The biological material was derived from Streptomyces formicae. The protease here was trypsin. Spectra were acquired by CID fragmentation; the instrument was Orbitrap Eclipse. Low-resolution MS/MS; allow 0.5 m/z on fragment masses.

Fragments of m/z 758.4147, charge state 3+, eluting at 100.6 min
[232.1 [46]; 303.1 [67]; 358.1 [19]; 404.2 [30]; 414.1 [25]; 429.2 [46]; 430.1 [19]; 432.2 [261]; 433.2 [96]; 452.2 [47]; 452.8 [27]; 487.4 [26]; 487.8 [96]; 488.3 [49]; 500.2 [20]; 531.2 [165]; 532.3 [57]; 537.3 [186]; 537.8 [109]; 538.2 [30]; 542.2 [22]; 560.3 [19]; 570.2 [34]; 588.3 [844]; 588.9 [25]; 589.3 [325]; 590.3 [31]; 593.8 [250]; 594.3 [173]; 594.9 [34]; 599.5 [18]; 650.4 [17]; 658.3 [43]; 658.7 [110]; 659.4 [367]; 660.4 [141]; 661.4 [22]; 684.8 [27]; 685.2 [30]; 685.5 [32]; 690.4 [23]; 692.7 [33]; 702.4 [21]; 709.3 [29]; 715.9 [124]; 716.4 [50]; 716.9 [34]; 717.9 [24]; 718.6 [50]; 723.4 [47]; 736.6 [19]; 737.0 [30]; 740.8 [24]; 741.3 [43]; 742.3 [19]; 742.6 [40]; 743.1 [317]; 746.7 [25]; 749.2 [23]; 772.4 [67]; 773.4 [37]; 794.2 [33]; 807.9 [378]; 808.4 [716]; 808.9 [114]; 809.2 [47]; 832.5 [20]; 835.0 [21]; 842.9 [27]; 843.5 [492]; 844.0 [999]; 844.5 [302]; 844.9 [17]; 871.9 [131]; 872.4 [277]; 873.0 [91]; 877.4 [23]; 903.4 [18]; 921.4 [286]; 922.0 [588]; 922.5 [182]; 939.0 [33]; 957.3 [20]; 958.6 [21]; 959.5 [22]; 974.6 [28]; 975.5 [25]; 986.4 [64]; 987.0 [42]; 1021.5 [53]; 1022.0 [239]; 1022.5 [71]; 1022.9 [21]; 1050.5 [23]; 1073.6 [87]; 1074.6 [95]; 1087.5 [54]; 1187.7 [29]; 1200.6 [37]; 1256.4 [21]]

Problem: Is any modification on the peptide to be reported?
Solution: Modified: yes (a TMTpro tag on the N-terminus).

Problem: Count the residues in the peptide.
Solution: Peptide length = 20 residues.

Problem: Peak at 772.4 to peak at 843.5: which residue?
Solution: The two peaks differ by 71.1; this matches alanine (A), residue mass 71.0.

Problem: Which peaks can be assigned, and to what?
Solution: y6 = 588.3, b13^2 = 808.4, b16^2 = 922.0, y9 = 843.5, y7 = 659.4, b15^2 = 872.4, y4 = 432.2, b9^2 = 593.8, b18^2 = 1022.0, b8^2 = 537.3, y5 = 531.2, y7+i = 660.4, b11^2 = 715.9, b10^2 = 658.7, y4+i = 433.2, b7^2 = 487.8, b8 = 1073.6, y8 = 772.4, y3 = 303.1, y5+i = 532.3, y11 = 1087.5, y2 = 232.1, y12 = 1200.6, y8+i = 773.4, b1 = 404.2, b7 = 974.6, y10 = 958.6, b5 = 832.5

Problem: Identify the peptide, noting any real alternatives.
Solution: (tmtpro)-VTPTEAAVIEDALAGVEAGR [0.99]

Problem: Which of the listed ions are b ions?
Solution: b1, b5, b7, b8, b9, b10, b11, b13, b15, b16 and b18.

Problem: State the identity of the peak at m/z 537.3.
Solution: The annotation at m/z 537.3 is b8^2, which stands for the first 8 residues (VTPTEAAV), charge 2+.

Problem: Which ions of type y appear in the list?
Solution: y2, y3, y4, y5, y6, y7, y8, y9, y10, y11 and y12.